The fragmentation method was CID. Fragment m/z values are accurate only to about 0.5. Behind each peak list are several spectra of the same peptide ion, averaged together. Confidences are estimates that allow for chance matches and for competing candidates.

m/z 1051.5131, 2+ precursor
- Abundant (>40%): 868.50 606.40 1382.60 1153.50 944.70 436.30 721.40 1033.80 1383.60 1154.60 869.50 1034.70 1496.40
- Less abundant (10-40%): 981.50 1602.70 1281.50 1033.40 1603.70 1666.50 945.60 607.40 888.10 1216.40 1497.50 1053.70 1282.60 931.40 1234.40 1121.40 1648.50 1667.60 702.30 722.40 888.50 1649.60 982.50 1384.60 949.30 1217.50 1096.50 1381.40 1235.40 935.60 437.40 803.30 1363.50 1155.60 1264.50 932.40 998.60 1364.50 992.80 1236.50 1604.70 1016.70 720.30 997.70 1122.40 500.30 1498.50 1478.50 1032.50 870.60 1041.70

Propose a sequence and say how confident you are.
{"LTLGDGYTQGDIFDGINFR": "near certain, 99%"}

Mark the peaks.
y3 436.30
y3 M+1 437.40
b5 500.30
y5 606.40
y5 M+1 607.40
b7-H2O 702.30
b7 720.30
y6 721.40
y6 M+1 722.40
b8-H2O 803.30
y7 868.50
y7 M+1 869.50
y16(2+) 888.10
b9-H2O 931.40
y17(2+) 944.70
b9 949.30
y8 981.50
y8 M+1 982.50
y9 1096.50
b11 1121.40
b11 M+1 1122.40
y10 1153.50
y10 M+1 1154.60
b12-H2O 1216.40
b12 1234.40
b12 M+1 1235.40
y11-NH3 1264.50
y11 1281.50
y11 M+1 1282.60
b13-H2O 1363.50
b13-H2O M+1 1364.50
y12 1382.60
y12 M+1 1383.60
b14-H2O 1478.50
b14 1496.40
b14 M+1 1497.50
y14 1602.70
y14 M+1 1603.70
b16 1666.50
b16 M+1 1667.60

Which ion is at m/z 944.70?
The signal at m/z 944.70 corresponds to y17(2+), namely the last 17 residues (LGDGYTQGDIFDGINFR), charge 2+.

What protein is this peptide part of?
Outer membrane usher protein FimD (fimD, P30130), residues 261 to 279.

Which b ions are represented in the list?
b5, b7, b9, b11, b12, b14 and b16.